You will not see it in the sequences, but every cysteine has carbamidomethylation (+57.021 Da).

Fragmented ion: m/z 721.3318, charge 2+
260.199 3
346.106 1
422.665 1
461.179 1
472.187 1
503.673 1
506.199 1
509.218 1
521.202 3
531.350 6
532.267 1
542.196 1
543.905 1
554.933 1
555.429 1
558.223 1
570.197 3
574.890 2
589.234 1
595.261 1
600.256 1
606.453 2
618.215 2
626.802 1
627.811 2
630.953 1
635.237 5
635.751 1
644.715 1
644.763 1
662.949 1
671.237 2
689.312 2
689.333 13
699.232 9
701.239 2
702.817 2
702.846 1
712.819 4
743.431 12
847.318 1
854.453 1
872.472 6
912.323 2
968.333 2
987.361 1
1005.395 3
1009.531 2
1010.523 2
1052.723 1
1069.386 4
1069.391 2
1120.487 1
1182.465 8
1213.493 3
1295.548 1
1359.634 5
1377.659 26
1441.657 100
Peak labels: 260.199 -> y2 +IK, 531.350 -> y5 +GTI, 743.431 -> y7 +PD, 872.472 -> y8 +E, 1009.531 -> y9 +H, 626.802 -> y11^2 +EN, 570.197 -> b4, 699.232 -> b5 +E, 968.333 -> b8 +PDG, 1069.391 -> b9 +T, 1182.465 -> b10 +I, 1295.548 -> b11 +I, 854.453 -> y8-H2O, 506.199 -> b4-CH4SO, 635.237 -> b5-CH4SO, 847.318 -> b7-CH4SO, 1005.395 -> b9-CH4SO, 689.333 -> parent-CH4SO^2, 712.819 -> parent-NH3^2, 1441.657 -> parent
Top hit: [Acetyl]-M[Oxidation]ENHEPDGTIIK (confident, 99%)
Mods: acetylation on the N-terminus and oxidation on M1 | Chemical formula: C60H96N16O23S | Monoisotopic mass: 1440.6555 Da | Mass error: -4.5 ppm | Cleavages seen: 9 of 11 | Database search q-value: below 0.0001 | Taxon: Bos taurus | Stretches of unproven order: E2-N3, P6-D7

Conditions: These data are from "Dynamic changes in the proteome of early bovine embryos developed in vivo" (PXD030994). The analysed material came from Bos taurus. Recorded for this sample: strain: Holstein (donor dams); material: pooled embryos; setting: developed in vivo; time: 8-12 cell stage. Digestion enzyme: trypsin. Instrument = timsTOF Pro.